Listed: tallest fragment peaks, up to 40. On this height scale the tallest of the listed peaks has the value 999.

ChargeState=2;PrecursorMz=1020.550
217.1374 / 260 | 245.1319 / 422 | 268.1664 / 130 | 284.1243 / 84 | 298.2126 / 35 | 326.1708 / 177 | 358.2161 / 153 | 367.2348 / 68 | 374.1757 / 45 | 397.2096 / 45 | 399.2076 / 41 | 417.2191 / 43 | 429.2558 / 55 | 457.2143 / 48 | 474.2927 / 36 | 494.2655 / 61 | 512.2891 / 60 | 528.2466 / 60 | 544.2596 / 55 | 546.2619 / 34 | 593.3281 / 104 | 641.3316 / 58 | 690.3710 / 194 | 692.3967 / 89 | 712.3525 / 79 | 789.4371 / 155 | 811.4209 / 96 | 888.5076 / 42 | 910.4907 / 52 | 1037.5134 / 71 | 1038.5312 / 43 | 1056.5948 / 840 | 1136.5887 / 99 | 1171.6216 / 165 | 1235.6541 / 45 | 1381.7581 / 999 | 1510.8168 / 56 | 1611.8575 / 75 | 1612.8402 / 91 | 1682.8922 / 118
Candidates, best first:
- MLIATEPLDPAVVSEEVVK 99%
Mods: none | Chemical formula: C91H154N20O30S | Theoretical neutral mass: 2039.0860 Da | Backbone bonds with an ion: 11 of 18 | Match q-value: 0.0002 | Measured neutral mass: 2039.085 Da | Stretches of unproven order: M1-L2, P7-L8, P10-A11, S14-E15, E16-K19
Ion assignments:
1381.7581: y13
1056.5948: y10
245.1319: b2
217.1374: a2
690.3710: y6
326.1708: internal PLD
1171.6216: y11
789.4371: y7
358.2161: b3
268.1664: internal PAV
1682.8922: y16
593.3281: internal PLDPAV
284.1243: internal DPA
1611.8575: y15
367.2348: internal PAVV
494.2655: internal PLDPA
512.2891: b5-H2O
641.3316: b6-H2O
1510.8168: y14
429.2558: b4
397.2096: internal LDPA
888.5076: y8
474.2927: y4
298.2126: internal LIA

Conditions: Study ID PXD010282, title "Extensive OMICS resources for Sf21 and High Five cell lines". Species in the dataset: Spodoptera frugiperda and Trichoplusia ni. Sample conditions: strain: High Five; material: cells; extract: tryptic peptides, high pH reversed-phase prefractionated; method: MaxQuant Andromeda peak list, HCD FTMS. Proteolysis: trypsin. Multiply charged fragments may be listed at their singly charged m/z, since the data were charge-deconvoluted.